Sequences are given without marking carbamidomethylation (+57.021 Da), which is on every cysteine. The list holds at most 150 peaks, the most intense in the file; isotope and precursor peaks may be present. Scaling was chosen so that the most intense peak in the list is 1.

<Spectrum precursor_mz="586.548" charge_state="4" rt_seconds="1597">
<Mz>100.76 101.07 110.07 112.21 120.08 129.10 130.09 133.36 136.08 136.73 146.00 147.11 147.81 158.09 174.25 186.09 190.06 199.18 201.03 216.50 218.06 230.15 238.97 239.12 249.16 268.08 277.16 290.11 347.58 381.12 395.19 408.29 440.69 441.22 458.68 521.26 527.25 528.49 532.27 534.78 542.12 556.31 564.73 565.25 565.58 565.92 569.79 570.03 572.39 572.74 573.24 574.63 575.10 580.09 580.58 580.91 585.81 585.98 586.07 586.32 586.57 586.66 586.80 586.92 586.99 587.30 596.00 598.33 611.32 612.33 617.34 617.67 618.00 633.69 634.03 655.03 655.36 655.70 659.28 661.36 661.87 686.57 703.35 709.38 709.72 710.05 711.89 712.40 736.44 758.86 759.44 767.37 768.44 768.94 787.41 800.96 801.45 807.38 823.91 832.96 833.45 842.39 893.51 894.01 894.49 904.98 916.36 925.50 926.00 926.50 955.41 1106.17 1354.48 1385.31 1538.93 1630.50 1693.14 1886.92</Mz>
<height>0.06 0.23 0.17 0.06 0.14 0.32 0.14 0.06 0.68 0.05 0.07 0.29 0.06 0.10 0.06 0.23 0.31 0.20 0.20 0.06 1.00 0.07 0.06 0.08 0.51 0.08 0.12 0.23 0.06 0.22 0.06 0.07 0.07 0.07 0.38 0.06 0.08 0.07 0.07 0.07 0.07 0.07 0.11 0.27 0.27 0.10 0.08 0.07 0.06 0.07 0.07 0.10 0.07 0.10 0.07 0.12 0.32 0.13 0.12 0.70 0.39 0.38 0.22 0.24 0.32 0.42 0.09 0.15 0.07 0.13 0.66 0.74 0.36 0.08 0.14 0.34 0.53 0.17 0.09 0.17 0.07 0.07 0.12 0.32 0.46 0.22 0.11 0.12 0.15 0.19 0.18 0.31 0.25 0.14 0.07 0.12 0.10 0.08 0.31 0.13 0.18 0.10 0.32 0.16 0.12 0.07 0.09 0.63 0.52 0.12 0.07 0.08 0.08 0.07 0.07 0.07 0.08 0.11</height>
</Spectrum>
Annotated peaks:
- imm Q, 101.07
- imm H, 110.07
- y1-H2O, 129.10
- y1-NH3, 130.09
- imm Y, 136.08
- y1, 147.11
- a2, 190.06
- b2, 218.06
- b3, 381.12
- internal RTHH, 532.27
- y5, 572.39
- y15+++, 598.33
- y16+++, 617.34
- y16+++ isotope, 617.67
- y16+++ 2nd isotope, 618.00
- y17+++, 655.03
- y17+++ isotope, 655.36
- y17+++ 2nd isotope, 655.70
- y18+++, 709.38
- y18+++ isotope, 709.72
- y18+++ 2nd isotope, 710.05
- y12++, 711.89
- y12++ isotope, 712.40
- y13-CH4SO++, 736.44
- y13++, 768.44
- y13++ isotope, 768.94
- y14-CH4SO++, 800.96
- y14++, 832.96
- y14++ isotope, 833.45
- y16++, 925.50
- y16++ isotope, 926.00
- y16++ 2nd isotope, 926.50
Candidate: GCYIGQELTARTHHM[+15.9949]GVIRK
Confidence: secure
PTMs: oxidation on M15 | Intensity explained: 45% | Backbone bonds with an ion: 9 of 19 | From protein: Iron-sulfur cluster assembly factor IBA57, mitochondrial (IBA57, Q5T440) | Species: Homo sapiens | Precursor neutral mass: 2342.163 Da | Order taken from the database: G1-C2, T9-M15, G16-R19

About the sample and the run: The sample is from Homo sapiens. enzyme=trypsin. Fragment ions were generated by HCD.